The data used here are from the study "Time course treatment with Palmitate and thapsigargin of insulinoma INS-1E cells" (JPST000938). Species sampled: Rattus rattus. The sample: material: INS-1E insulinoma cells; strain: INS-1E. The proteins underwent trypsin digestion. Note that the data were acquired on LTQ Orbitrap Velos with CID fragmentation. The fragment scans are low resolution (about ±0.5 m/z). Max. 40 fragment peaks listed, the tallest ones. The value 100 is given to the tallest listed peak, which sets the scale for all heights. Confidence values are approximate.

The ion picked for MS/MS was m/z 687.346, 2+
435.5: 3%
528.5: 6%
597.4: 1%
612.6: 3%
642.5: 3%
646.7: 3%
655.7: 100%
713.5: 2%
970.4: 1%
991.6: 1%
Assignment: (+42.01)-M(+15.99)EGERAPLLGSR
Assignment confidence: 0.90
Calculated mass: 1372.6769 Da | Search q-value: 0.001 | From protein: Solute carrier family 15 member 4 (Slc15a4, O09014) | Residues: 1-12 | Order not fixed by the main ion series: M1-E4, P7-R12
Fragment assignments:
642.5	y6
713.5	y7
435.5	y8^2